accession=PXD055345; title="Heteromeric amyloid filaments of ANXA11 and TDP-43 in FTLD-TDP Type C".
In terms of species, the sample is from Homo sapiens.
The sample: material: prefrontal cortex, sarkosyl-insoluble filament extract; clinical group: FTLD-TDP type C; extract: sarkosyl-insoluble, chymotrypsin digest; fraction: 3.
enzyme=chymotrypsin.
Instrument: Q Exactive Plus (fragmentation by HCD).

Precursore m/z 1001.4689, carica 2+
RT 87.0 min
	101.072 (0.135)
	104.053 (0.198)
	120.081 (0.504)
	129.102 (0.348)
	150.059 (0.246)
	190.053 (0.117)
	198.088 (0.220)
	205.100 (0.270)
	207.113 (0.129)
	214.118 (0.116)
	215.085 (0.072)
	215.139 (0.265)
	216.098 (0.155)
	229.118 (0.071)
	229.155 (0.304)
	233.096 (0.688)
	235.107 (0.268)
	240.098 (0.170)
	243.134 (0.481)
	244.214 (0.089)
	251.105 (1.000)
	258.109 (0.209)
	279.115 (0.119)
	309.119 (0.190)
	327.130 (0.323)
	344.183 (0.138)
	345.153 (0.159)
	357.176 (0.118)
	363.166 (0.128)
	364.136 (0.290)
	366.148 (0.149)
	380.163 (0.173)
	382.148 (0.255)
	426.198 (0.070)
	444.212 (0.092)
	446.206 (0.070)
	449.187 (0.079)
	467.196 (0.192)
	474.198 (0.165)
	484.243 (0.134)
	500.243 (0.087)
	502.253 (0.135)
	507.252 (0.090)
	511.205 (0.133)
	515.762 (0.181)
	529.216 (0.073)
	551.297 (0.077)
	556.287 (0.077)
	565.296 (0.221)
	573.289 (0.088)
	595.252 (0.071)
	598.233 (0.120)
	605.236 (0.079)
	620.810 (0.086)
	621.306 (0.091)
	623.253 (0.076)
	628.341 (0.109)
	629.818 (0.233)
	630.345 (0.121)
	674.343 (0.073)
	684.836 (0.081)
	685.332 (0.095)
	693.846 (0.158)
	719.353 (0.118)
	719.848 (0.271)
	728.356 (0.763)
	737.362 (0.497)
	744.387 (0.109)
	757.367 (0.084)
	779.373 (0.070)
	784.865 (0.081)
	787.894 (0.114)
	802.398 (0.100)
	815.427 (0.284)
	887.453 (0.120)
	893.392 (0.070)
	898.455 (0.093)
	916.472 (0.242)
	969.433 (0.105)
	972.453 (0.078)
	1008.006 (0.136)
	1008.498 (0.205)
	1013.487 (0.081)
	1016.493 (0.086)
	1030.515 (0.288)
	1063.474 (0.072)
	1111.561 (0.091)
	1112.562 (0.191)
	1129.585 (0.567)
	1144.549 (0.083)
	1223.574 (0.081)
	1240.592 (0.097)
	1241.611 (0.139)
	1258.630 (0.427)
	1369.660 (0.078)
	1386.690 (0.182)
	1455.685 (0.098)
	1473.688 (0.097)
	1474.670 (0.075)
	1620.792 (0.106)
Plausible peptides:
* LETSAKNATNVEQSFMTM 90%
Modifications: none
Molecular formula: C83H136N22O31S2
Calculated mass: 2000.9183 Da
Mass error: +2.5 ppm
Share of listed intensity explained: 71%
Precursor neutral mass: 2000.923 Da
Ion assignments: imm. Q = 101.072, imm. M = 104.053, imm. F = 120.081, y1 = 150.059, internal TN-H2O = 198.088, internal SF-CO = 207.113, internal NV = 214.118, a2 = 215.139, internal TN = 216.098, internal VE = 229.118, y2-H2O = 233.096, internal SF = 235.107, internal EQ-H2O = 240.098, b2 = 243.134, y2 = 251.105, internal EQ = 258.109, internal FM = 279.115, b3 = 344.183, internal VEQ = 357.176, internal QSF = 363.166, y3-H2O = 364.136, internal SFM = 366.148, internal FMT = 380.163, y3 = 382.148, internal TNVE = 444.212, internal SFMT = 467.196, b5-H2O = 484.243, b5 = 502.253, b10-NH3++ = 507.252, y4-H2O = 511.205, b10++ = 515.762, y4 = 529.216, b11-H2O++ = 556.287, b11++ = 565.296, y5-H2O = 598.233, b12-H2O++ = 620.810, b12-NH3++ = 621.306, b12++ = 629.818, b6 = 630.345, b13-H2O++ = 684.836, b13-NH3++ = 685.332, b13++ = 693.846, b14-H2O++ = 728.356, b14++ = 737.362, b7 = 744.387, b8 = 815.427, b9-H2O = 898.455, b9 = 916.472, b10-NH3 = 1013.487, b10 = 1030.515, b11-NH3 = 1112.562, b11 = 1129.585, b12-NH3 = 1241.611, b12 = 1258.630, b13-NH3 = 1369.660, b13 = 1386.690, b15 = 1620.792